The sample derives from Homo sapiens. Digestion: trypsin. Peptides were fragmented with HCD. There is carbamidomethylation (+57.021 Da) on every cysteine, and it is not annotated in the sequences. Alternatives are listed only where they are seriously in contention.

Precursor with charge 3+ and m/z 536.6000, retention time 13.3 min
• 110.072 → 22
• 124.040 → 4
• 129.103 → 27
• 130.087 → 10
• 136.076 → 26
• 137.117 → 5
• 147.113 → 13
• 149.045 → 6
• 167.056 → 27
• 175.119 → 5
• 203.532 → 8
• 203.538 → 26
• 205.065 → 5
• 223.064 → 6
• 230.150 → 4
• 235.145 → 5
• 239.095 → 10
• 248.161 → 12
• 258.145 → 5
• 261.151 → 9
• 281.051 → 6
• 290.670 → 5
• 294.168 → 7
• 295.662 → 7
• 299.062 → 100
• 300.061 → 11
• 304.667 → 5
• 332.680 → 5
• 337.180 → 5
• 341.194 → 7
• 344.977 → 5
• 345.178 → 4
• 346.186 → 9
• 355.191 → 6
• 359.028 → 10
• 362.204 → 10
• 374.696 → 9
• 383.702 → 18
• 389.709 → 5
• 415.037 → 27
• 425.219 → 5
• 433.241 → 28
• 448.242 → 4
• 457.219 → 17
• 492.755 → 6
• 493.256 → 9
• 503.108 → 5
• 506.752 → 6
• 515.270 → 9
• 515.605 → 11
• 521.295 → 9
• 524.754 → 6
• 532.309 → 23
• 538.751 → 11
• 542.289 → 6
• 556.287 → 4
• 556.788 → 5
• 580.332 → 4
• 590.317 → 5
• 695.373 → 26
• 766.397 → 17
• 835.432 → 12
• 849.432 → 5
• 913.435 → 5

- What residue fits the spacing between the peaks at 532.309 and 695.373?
  Difference 163.064, in line with tyrosine (Y) (residue mass 163.063).

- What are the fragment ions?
  imm H 110.072, y1-H2O 129.103, y1-NH3 130.087, imm Y 136.076, y1 147.113, GM[Oxidation] internal 205.065, y2-H2O 230.150, y2 248.161, y5-NH3²⁺ 258.145, b4²⁺ 261.151, b2 294.168, b5-H2O²⁺ 295.662, b5²⁺ 304.667, y3-NH3 345.178, b6-H2O²⁺ 346.186, b6²⁺ 355.191, y3 362.204, b7-H2O²⁺ 374.696, b7²⁺ 383.702, y4 433.241, b8²⁺ 457.219, p-CH4SO³⁺ 515.270, p-CH4SO³⁺ 13C 515.605, b4 521.295, y5 532.309, b9²⁺ 538.751, b5-H2O 590.317, y6 695.373, b7 766.397, y8-CH4SO 835.432, b8-CH4SO 849.432, b8 913.435

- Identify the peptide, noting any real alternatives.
  HRLNSTGM[Oxidation]YVANTK
Assignment confidence: very likely, 90%
Alternative assignments: -

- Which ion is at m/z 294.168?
  What appears at m/z 294.168 is b2, namely the first 2 residues (HR), charge 1+.

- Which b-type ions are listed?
  b2, b4, b5, b6, b7, b8 and b9.

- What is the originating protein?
  E3 ubiquitin-protein ligase UBR4 (UBR4, Q5T4S7), residues 2319 to 2332.

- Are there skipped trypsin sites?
  Missed sites: 1, after R2.